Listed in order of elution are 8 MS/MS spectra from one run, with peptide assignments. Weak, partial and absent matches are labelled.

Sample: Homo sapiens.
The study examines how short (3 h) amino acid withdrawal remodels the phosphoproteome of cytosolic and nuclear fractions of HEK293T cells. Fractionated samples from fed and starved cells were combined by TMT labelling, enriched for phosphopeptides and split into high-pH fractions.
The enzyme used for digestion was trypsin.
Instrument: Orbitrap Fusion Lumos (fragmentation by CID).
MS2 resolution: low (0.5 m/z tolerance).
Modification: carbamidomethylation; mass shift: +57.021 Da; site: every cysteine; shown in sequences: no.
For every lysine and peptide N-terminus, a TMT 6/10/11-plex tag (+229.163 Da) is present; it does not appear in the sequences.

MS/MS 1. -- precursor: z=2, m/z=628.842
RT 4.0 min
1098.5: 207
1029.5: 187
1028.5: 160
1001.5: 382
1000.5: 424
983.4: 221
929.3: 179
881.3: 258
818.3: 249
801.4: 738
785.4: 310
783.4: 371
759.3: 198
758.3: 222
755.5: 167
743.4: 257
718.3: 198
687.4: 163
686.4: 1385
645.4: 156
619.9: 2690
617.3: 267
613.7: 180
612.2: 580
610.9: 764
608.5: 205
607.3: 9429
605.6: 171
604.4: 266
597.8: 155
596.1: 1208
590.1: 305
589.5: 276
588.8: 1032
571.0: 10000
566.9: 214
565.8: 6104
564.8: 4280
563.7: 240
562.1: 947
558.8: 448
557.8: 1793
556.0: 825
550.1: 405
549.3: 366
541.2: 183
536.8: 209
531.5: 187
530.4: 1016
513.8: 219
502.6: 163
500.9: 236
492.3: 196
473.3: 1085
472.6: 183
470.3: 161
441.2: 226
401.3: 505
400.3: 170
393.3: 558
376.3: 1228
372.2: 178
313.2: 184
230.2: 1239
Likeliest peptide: unknown

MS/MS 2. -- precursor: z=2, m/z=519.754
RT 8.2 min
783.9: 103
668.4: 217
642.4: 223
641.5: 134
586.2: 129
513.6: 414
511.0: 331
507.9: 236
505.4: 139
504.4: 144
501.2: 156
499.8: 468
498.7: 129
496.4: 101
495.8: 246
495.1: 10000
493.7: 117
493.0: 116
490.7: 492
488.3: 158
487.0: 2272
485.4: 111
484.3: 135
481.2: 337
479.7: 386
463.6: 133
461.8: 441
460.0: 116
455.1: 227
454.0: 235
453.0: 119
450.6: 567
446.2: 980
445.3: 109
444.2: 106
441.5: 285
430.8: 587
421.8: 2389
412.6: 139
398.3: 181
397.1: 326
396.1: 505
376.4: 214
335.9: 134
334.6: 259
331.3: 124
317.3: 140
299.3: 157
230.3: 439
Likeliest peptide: unidentified

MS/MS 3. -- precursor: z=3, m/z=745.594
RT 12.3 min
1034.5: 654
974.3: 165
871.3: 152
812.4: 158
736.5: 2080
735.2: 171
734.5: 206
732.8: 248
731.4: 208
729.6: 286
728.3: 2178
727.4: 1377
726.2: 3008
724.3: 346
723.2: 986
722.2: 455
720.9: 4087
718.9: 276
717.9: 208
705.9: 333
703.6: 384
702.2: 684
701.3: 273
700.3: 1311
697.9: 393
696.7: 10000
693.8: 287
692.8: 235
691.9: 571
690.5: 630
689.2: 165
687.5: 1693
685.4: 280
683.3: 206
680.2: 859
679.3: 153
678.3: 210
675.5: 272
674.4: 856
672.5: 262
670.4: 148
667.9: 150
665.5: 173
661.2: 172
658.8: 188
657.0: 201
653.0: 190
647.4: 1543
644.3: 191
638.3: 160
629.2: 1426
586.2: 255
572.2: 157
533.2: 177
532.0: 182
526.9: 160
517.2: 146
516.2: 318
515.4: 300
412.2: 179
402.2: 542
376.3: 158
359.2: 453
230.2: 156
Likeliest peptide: no confident match

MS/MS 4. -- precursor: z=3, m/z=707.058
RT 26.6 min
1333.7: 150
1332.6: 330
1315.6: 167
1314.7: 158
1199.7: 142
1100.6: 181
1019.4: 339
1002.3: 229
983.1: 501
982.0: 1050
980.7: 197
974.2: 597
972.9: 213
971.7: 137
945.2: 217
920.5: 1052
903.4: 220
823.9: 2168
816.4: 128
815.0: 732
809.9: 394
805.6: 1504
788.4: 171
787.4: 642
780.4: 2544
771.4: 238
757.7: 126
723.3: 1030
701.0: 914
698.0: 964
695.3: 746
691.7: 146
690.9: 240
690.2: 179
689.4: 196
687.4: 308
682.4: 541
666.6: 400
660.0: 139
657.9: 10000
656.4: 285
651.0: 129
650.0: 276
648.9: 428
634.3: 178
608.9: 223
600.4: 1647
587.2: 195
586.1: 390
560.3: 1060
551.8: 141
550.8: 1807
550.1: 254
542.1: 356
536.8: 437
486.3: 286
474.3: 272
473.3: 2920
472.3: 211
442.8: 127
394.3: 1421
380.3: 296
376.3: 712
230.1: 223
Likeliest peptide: KAEPSEVDMNSPK
Certainty: 99%
Chemical formula: C83[13C]12H158N19[15N]3O29S | Cleavages seen: 9 of 12 | Protein match: Nucleolar RNA helicase 2 (DDX21, Q9NR30) | Residues: 61-73 | Stretches of unproven order: K1-E3, P4-S5
Peak annotations: 376.3 y1, 394.3 b3²⁺, 473.3 y2, 474.3 y2 13C, 486.3 b5²⁺, 550.8 b6²⁺, 560.3 y3, 600.4 b7²⁺, 648.9 b8-H2O²⁺, 656.4 y4-H2O, 657.9 b8²⁺, 701.0 p-H2O³⁺, 723.3 b9²⁺, 771.4 b10-H2O²⁺, 780.4 b10²⁺, 805.6 y5, 815.0 b11-H2O²⁺, 823.9 b11²⁺, 920.5 y6, 1019.4 y7, 1100.6 b6, 1199.7 b7, 1332.6 y10, 1333.7 y10 13C

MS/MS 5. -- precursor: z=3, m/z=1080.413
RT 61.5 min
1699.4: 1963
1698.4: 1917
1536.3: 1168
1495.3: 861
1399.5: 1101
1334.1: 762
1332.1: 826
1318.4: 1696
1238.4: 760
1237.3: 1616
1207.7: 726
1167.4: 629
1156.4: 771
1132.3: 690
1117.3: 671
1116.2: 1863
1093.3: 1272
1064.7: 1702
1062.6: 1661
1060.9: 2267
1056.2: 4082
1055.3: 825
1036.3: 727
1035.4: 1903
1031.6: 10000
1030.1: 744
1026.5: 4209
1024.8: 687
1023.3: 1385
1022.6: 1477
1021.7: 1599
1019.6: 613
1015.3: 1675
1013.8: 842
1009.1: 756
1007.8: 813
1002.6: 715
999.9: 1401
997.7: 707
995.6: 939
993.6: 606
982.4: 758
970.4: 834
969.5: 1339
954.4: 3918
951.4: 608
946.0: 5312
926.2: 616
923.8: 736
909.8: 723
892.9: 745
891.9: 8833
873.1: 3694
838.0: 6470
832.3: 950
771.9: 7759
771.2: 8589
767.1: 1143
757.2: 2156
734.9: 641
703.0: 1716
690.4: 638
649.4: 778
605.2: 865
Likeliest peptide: not identified

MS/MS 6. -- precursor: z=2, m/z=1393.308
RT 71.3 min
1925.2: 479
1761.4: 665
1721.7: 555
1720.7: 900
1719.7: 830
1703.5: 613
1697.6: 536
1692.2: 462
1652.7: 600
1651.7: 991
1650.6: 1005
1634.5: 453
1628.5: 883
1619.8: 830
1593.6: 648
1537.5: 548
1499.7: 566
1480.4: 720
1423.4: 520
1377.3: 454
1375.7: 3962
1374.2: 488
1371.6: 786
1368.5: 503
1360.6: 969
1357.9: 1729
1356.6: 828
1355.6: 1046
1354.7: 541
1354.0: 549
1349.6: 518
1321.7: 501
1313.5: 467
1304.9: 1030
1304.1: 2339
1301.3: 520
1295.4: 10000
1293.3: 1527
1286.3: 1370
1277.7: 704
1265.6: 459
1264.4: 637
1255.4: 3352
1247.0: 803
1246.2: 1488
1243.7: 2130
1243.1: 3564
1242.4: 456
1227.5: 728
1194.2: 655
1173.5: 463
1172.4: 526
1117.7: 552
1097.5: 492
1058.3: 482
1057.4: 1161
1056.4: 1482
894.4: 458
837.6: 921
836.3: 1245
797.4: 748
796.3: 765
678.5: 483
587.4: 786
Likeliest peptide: unidentified

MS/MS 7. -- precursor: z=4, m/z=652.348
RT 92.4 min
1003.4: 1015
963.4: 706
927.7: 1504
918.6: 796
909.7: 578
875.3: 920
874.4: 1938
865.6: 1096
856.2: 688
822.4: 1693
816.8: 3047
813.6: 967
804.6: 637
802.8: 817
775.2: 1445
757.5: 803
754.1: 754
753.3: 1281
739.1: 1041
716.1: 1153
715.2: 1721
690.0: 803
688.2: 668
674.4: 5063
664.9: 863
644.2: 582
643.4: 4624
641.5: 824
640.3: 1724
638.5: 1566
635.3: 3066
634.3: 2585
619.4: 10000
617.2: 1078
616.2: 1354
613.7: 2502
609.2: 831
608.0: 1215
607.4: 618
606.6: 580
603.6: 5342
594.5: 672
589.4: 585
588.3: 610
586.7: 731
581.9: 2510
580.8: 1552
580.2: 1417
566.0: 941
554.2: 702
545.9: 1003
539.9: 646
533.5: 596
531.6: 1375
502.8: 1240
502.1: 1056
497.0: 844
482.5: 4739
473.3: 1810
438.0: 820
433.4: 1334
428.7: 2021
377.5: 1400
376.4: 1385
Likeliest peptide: unknown

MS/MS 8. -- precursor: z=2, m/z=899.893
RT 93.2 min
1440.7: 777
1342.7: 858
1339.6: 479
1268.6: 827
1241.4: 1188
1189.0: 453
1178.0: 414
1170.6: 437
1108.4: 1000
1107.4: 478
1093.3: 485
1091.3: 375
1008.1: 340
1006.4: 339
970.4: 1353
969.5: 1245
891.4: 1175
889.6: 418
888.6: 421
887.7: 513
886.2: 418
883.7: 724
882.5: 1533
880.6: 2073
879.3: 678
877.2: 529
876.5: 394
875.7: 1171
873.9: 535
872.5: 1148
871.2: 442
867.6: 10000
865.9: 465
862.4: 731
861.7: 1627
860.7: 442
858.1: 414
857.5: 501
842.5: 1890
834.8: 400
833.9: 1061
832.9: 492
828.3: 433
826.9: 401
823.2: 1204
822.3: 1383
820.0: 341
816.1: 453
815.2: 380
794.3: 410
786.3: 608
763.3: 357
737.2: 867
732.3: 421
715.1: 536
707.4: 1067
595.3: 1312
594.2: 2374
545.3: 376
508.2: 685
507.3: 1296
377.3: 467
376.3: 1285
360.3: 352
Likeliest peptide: none found